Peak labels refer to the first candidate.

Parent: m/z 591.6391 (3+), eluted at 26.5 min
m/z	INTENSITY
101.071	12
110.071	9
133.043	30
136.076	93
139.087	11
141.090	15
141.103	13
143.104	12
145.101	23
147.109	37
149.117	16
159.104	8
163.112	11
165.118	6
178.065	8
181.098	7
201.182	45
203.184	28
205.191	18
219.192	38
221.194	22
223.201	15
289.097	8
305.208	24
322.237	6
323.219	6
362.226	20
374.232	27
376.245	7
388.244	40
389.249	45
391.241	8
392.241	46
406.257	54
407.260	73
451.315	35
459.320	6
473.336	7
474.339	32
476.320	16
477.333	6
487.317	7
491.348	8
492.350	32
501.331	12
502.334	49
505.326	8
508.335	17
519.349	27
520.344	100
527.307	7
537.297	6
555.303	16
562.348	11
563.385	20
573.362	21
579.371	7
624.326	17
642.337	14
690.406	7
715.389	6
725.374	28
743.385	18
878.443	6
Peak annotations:
101.07  immonium Q
133.04  immonium C(cam)
136.08  immonium Y
305.21  whole tag
392.24  b1
451.32  y1
527.31  a2
537.30  b2-H2O
555.30  b2
562.35  y2-NH3
579.37  y2
624.33  b3-H2O
642.34  b3
690.41  y3-NH3
715.39  a4
725.37  b4-H2O
743.39  b4
Rank 1: (itraq8)-SYSTYC(cam)QQK(itraq8)
Assignment confidence: 99%
PTMs: an iTRAQ 8-plex tag on the N-terminus, carbamidomethylation on C6 and an iTRAQ 8-plex tag on K9
Elemental formula: C63[13C]14H121N19[15N]2O24S
Share of listed intensity explained: 27%
Cleavages seen: 6 of 8
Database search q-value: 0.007
Observed mass: 1771.895 Da

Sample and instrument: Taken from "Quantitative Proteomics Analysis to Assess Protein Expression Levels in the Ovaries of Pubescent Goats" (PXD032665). The material is from Capra hircus. The sample: strain: Anhui white goat; material: ovary; itraq mix: prepubertal and pubertal ovaries. Digested with trypsin. MS/MS acquired on Q Exactive HF.